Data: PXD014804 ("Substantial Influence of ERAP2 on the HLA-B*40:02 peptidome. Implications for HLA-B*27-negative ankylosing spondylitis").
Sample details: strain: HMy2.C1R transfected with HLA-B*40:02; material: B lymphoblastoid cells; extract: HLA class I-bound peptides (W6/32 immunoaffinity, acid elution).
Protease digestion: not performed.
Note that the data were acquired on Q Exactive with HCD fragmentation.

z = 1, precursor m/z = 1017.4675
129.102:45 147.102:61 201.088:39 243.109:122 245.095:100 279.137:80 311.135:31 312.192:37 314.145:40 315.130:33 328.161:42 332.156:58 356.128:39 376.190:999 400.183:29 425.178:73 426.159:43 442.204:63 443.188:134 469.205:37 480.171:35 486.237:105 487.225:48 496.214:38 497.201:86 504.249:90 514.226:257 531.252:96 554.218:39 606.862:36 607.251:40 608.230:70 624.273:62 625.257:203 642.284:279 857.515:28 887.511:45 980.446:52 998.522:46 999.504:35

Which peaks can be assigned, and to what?
y2 at 279.137, y3 at 376.190, y4 at 504.249, b2 at 201.088, b3 at 315.130, b4 at 443.188, b5 at 514.226, b6 at 642.284, y3-CH4SO at 312.192, y4-H2O at 486.237, y4-NH3 at 487.225, b4-H2O at 425.178, b4-NH3 at 426.159, b5-H2O at 496.214, b5-NH3 at 497.201, b6-H2O at 624.273, b6-NH3 at 625.257, int. NQ at 243.109, int. PM(+15.99) at 245.095, int. NQA at 314.145, int. QAQ at 328.161, int. NQAQ at 442.204

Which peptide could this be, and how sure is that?
1) AENQAQPM(+15.99)L: 0.99

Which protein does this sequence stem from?
Protein scribble homolog (SCRIB, Q14160), residues 388 to 396.

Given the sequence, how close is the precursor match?
Theoretical m/z = 1017.4670, thus error = +0.5 ppm.

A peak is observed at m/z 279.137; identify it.
The ion at m/z 279.137 is y2, corresponding to the last 2 residues (ML), charge 1+.